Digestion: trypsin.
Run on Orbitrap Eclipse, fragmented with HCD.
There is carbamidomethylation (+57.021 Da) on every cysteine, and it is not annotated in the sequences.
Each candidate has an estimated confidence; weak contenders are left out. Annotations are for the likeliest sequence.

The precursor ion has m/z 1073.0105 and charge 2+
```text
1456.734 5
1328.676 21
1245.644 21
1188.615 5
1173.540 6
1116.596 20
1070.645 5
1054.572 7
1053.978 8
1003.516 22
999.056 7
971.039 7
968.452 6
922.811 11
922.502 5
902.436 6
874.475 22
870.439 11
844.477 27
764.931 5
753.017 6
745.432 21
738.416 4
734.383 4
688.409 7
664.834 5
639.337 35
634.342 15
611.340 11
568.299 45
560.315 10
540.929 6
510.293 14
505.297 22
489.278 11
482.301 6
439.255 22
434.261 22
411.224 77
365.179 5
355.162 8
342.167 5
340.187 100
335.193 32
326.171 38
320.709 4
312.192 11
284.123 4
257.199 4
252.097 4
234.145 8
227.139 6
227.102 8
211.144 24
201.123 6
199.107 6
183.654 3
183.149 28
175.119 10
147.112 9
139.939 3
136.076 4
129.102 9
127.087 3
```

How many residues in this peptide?
20 residues.

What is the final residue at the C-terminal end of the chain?
R, arginine.

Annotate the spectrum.
175.119: y1
489.278: y5
560.315: y6
688.409: y7
745.432: y8
874.475: y9
1003.516: y10
1116.596: y11
1245.644: y12
902.436: y17^2+
227.139: b2
342.167: b3
1328.676: y13-CH4SO
1456.734: y14-CH4SO

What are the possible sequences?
{"[Acetyl]-ALDGPEQM[Oxidation]ELEEGKAGSGLR": 0.99}

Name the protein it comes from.
26S proteasome regulatory subunit 8 (Psmc5, P62196), residues 2 to 21.